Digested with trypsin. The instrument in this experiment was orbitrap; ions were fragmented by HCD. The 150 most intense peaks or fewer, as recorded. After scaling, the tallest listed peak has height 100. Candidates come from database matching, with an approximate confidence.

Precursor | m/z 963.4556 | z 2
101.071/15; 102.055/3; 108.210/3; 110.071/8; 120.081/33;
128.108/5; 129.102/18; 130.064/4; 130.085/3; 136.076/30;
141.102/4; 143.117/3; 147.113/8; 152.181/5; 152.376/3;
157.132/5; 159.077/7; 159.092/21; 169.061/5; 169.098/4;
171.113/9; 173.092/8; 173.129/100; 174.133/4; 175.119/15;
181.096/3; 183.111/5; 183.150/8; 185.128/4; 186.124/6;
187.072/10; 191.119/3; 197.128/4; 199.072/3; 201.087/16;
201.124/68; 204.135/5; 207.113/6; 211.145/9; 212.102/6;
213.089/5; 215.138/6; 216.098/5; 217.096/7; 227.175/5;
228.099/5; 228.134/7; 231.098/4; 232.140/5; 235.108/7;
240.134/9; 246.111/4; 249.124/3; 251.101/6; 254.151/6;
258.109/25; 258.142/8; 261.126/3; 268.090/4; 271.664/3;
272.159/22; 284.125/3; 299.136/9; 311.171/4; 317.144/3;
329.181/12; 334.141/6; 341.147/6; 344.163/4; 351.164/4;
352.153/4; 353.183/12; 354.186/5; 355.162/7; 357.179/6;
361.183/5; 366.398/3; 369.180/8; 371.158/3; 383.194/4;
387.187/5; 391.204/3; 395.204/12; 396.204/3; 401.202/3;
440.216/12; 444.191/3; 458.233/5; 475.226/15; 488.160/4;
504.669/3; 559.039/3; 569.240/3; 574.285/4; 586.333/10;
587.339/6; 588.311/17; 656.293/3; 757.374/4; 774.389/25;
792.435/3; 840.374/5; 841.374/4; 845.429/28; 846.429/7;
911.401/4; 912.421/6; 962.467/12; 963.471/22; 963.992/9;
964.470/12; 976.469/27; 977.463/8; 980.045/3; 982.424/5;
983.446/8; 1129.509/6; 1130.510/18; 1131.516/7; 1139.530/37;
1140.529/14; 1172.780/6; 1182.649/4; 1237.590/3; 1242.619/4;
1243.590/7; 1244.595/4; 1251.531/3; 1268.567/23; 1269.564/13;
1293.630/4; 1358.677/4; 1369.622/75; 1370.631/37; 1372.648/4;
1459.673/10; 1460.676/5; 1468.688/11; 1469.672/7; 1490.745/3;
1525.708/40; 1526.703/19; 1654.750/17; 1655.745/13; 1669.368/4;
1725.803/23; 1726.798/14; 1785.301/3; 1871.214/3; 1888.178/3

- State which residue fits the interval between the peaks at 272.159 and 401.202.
  Peak-to-peak difference 129.043; matches glutamate (E), residue mass 129.043.

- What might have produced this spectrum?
  TVAEGVTEYMAWLNRDA
Assignment confidence: 99%

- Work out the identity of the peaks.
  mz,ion
361.183,y3
475.226,y4
588.311,y5
774.389,y6
845.429,y7
976.469,y8
1139.530,y9
1268.567,y10
1369.622,y11
1468.688,y12
1525.708,y13
1654.750,y14
1725.803,y15
201.124,b2
272.159,b3
401.202,b4
187.072,y2-H2O
1251.531,y10-NH3
183.111,b2-H2O
254.151,b3-H2O
383.194,b4-H2O
440.216,b5-H2O
173.129,a2
143.117,VA-CO internal
171.113,VA internal
173.092,AE-CO internal
201.087,AE internal
213.089,TE-H2O internal
228.134,LN internal
231.098,TE internal
258.109,AEG internal
357.179,VAEG internal
387.187,EGVT internal
102.055,Imm-E
136.076,Imm-Y
159.092,Imm-W
174.133,a2 iso1
846.429,y7 iso1
1140.529,y9 iso1
1269.564,y10 iso1
1370.631,y11 iso1
1526.703,y13 iso1
1655.745,y14 iso1
1726.798,y15 iso1